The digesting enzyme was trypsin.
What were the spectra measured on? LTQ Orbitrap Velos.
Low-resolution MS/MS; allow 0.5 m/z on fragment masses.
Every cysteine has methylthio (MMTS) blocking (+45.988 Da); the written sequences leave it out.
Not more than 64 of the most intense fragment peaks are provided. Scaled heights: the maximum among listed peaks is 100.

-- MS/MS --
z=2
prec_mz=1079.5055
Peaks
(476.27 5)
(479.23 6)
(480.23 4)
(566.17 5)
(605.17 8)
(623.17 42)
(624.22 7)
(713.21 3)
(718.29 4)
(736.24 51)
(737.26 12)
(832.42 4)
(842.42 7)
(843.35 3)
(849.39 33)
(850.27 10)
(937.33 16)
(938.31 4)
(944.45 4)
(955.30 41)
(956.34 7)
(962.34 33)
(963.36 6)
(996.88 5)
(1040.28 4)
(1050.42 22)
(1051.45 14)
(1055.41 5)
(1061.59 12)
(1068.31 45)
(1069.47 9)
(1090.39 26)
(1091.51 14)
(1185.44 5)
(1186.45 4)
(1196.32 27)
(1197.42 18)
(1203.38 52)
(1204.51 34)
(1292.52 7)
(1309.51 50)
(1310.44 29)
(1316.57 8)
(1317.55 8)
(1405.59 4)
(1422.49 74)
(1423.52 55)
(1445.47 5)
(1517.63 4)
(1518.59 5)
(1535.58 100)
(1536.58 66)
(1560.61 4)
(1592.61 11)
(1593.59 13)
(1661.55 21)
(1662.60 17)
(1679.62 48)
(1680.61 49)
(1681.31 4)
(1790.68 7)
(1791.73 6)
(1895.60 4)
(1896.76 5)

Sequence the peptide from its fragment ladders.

Precursor m/z = 1079.5055, charge = 2+, neutral mass = 2156.996 Da.

y ions, from the C-terminus, starting at water plus a proton (19.018):
y? 566.17: +547.15 = a stretch of undetermined residues
y? 623.17: +57.00 = G
y? 736.24: +113.07 = L/I
y? 849.39: +113.15 = L/I
y? 962.34: +112.95 = L/I
y? 1090.39: +128.05 = K/Q
y? 1203.38: +112.99 = L/I
y? 1316.57: +113.19 = L/I
y? 1445.47: +128.90 = E
y? 1560.61: +115.14 = D
y? 1661.55: +100.94 = T
y? 1790.68: +129.13 = E
Gap from the last y ion to MH+: 367.32 = a stretch of undetermined residues

b ions read from the N-terminal end; the starting point is a proton (1.007):
b? 713.21: +712.20 = a stretch of undetermined residues
b? 842.42: +129.21 = E
b? 955.30: +112.88 = L/I
b? 1068.31: +113.01 = L/I
b? 1196.32: +128.01 = K/Q
b? 1309.51: +113.19 = L/I
b? 1422.49: +112.98 = L/I
b? 1535.58: +113.09 = L/I
b? 1592.61: +57.03 = G
b? 1679.62: +87.01 = S
b? 1895.60: +215.98 = a gap that fits D + T, or E + S (order open)
From the final b ion to the full peptide (MH+, water subtracted): 244.39 = a gap that fits D + E, or F + P, or L/I + M, or M(+15.99) + P (order open)

The steps fix [367.32 Da]ETDELL(K/Q)LLLGS[215.98 Da][244.39 Da], where a mass stands for residues that they leave open. L stands for leucine or isoleucine, which have the same mass.

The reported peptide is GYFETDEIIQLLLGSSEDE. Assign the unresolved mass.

367.32 = GYF (calculated 367.153)
215.98 = SE (calculated 216.075)
244.39 = DE (calculated 244.070)
Whole peptide: calculated 2157.000 Da, measured 2156.996.

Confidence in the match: 98%
Peaks accounted for: 566.17 [y5] | 623.17 [y6] | 736.24 [y7] | 849.39 [y8] | 962.34 [y9] | 1090.39 [y10] | 1203.38 [y11] | 1316.57 [y12] | 1445.47 [y13] | 1560.61 [y14] | 1661.55 [y15] | 1790.68 [y16] | 713.21 [b6] | 842.42 [b7] | 955.30 [b8] | 1068.31 [b9] | 1196.32 [b10] | 1309.51 [b11] | 1422.49 [b12] | 1535.58 [b13] | 1592.61 [b14] | 1679.62 [b15] | 1895.60 [b17] | 605.17 [y6-H2O] | 718.29 [y7-H2O] | 944.45 [y9-H2O] | 1185.44 [y11-H2O] | 937.33 [b8-H2O] | 1050.42 [b9-H2O] | 1292.52 [b11-NH3] | 1405.59 [b12-NH3] | 1517.63 [b13-H2O] | 1518.59 [b13-NH3] | 1040.28 [a9] | 624.22 [y6 M+1] | 737.26 [y7 M+1] | 843.35 [b7 M+1] | 850.27 [y8 M+1] | 938.31 [b8-H2O M+1] | 956.34 [b8 M+1] | 963.36 [y9 M+1] | 1051.45 [b9-H2O M+1] | 1069.47 [b9 M+1] | 1091.51 [y10 M+1] | 1197.42 [b10 M+1] | 1204.51 [y11 M+1] | 1310.44 [b11 M+1] | 1317.55 [y12 M+1] | 1423.52 [b12 M+1] | 1536.58 [b13 M+1] | 1593.59 [b14 M+1] | 1662.60 [y15 M+1] | 1680.61 [b15 M+1] | 1791.73 [y16 M+1] | 1896.76 [b17 M+1]